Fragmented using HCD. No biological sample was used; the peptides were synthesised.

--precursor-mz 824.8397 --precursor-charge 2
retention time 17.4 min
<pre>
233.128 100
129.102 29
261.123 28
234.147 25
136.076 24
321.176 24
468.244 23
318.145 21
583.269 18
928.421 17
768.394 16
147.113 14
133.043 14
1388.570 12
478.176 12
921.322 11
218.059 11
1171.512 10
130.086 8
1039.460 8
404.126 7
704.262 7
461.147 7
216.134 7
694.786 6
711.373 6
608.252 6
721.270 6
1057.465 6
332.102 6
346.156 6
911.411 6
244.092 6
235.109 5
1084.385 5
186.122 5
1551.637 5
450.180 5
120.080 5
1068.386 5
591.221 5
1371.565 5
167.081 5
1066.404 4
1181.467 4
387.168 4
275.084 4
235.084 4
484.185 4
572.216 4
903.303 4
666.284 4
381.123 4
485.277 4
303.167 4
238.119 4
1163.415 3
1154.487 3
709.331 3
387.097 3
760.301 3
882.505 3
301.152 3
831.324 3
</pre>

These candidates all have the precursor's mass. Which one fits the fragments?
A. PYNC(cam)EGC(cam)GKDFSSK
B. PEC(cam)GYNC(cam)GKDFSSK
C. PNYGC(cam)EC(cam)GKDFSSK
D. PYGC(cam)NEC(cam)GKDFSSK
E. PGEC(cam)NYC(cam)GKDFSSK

D, namely PYGC(cam)NEC(cam)GKDFSSK.

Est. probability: 99%
Labelled peaks: 120.08 -> imm. F; 129.10 -> y1-H2O; 130.09 -> y1-NH3; 133.04 -> imm. C(cam); 136.08 -> imm. Y; 147.11 -> y1; 186.12 -> int(GK); 216.13 -> y2-H2O; 218.06 -> int(GC(cam)); 233.13 -> a2; 234.15 -> y2; 235.11 -> int(FS); 244.09 -> int(NE); 261.12 -> b2; 275.08 -> int(C(cam)N); 301.15 -> int(GKD); 303.17 -> y3-H2O; 318.15 -> b3; 321.18 -> y3; 332.10 -> int(GC(cam)N); 346.16 -> int(C(cam)GK); 381.12 -> int(YGC(cam)); 404.13 -> int(C(cam)NE); 450.18 -> a4; 461.15 -> int(GC(cam)NE); 468.24 -> y4; 478.18 -> b4; 583.27 -> y5; 591.22 -> b10++; 666.28 -> y11++; 694.79 -> y12++; 711.37 -> y6; 721.27 -> b6; 768.39 -> y7; 928.42 -> y8; 1039.46 -> y9-H2O; 1057.47 -> y9; 1066.40 -> b9; 1154.49 -> y10-NH3; 1163.42 -> b10-H2O; 1171.51 -> y10; 1388.57 -> y12; 1551.64 -> y13